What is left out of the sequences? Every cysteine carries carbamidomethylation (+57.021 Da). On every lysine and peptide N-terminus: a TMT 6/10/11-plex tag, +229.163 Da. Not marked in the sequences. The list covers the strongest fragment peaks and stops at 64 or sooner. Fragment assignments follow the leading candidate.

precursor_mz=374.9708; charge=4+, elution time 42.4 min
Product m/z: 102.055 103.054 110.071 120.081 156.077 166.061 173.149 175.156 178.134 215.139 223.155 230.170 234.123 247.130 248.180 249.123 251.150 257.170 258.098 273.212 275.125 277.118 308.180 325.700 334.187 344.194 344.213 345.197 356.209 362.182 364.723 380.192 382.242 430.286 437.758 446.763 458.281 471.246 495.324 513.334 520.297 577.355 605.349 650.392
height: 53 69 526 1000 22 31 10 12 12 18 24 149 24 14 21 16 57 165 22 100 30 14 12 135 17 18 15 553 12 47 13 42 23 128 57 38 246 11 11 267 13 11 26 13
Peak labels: 513.33 = y2, 257.17 = y2++, 650.39 = y3, 325.70 = y3++, 382.24 = y4++, 446.76 = y5++, 520.30 = y6++, 345.20 = b1, 458.28 = b2, 605.35 = b3, 495.32 = y2-H2O, 437.76 = y5-H2O++, 430.29 = a2, 577.36 = a3, 223.16 = int. LH-CO, 247.13 = int. HH-CO, 249.12 = int. FE-CO, 251.15 = int. LH, 275.13 = int. HH, 277.12 = int. FE, 362.18 = int. ELH-H2O, 380.19 = int. ELH, 102.06 = immonium E, 110.07 = immonium H, 120.08 = immonium F, 230.17 = tag ion
Call: DLFELHHK [99%]
Calculated mass: 1495.8553 Da | Matched intensity: 89% | Bond coverage: 6 of 7 | Protein: Secretagogin (SCGN, A0A669DR88) | Precursor neutral mass: 1495.854 Da

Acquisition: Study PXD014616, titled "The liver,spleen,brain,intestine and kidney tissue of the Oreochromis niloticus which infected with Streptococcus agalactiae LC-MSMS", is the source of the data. In terms of species, the sample is from Oreochromis niloticus niloticus. Recorded for this sample: fraction: 10. enzyme=trypsin. Instrument: Q Exactive (fragmentation by HCD).